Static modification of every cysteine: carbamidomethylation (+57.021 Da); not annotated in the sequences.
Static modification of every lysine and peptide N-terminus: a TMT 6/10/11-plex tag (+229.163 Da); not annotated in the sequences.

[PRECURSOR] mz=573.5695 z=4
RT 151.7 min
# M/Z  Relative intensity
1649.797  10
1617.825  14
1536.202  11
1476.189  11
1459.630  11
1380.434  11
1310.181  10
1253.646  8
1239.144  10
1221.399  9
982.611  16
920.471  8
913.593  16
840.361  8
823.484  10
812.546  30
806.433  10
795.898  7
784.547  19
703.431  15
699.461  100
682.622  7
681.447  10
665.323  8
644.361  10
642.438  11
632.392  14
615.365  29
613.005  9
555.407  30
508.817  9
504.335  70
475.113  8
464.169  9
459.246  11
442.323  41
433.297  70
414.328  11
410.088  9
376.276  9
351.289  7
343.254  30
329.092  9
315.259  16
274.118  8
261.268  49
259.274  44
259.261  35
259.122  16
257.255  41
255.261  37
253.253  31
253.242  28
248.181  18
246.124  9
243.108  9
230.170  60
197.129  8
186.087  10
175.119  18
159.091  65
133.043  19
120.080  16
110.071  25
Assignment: LVLSGITSWGQGCAQAGK
P(correct): 99%
Other possibilities: none
Formula: C95[13C]8H169N25[15N]2O29S
Calculated monoisotopic mass: 2290.2509 Da
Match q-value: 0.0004
Source protein: Trypsin (MGAL_10B010590, A0A8B6E662)
Protein positions: 239-256
Observed mass: 2290.249 Da
Residues whose order the peaks leave open: S8-C13
Peaks accounted for:
* 133.043 = immonium C(cam)
* 159.091 = immonium W
* 186.087 = int(GQ)
* 230.170 = intact tag
* 243.108 = int(GQG)
* 246.124 = int(SW-CO)
* 274.118 = int(SW)
* 315.259 = a1
* 343.254 = b1
* 376.276 = y1
* 414.328 = a2
* 433.297 = y2
* 442.323 = b2
* 504.335 = y3
* 555.407 = b3
* 615.365 = y4-NH3
* 632.392 = y4
* 642.438 = b4
* 681.447 = b5-H2O
* 699.461 = b5
* 703.431 = y5
* 784.547 = a6
* 812.546 = b6
* 913.593 = b7
* 982.611 = b8-H2O

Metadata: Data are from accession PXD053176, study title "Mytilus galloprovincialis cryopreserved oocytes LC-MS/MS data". Organism: Mytilus galloprovincialis. The sample: material: oocytes; multiplexed conditions: seawater control, DMSO 1.5 M, ethylene glycol 1.5 M, each cryoprotectant with flash freezing or monitored slow freezing; fraction: 8. The protein sample was treated with trypsin for digestion. The mass spectrometer was LTQ Orbitrap Elite.